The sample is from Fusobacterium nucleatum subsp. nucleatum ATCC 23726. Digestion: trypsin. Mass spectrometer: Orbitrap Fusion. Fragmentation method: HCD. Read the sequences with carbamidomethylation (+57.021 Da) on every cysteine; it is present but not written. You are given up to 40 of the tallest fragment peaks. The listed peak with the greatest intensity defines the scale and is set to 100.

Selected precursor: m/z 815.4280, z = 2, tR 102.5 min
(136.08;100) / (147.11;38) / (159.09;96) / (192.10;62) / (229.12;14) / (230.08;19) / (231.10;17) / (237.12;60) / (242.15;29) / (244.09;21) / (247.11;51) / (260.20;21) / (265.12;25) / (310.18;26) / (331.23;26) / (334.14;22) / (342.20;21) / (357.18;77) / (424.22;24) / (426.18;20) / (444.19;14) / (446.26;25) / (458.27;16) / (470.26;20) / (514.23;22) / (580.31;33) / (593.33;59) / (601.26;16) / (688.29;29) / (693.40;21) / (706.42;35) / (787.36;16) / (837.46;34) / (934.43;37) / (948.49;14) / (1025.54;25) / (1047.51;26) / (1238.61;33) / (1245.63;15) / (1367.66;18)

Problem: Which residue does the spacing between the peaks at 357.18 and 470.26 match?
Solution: The residue mass of leucine or isoleucine (L/I) is 113.08, which matches the gap of 113.08.

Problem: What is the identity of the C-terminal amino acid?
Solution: K, that is, lysine.

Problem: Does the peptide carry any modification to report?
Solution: Nope.

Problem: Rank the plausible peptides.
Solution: {"LQDLLIFVSSHDDK": 0.99}

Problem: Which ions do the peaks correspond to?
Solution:
147.11,y1
514.23,y4
601.26,y5
688.29,y6
787.36,y7
934.43,y8
1047.51,y9
242.15,b2
357.18,b3
470.26,b4
342.20,internal-DLL
Likely co-fragmented peptide: YTEGSEQMIFDALK (2+), giving y2 260.20, b2 265.12, y3 331.23, y4 446.26, y5 593.33, y6 706.42, y7 837.46, y11 1238.61, y12 1367.66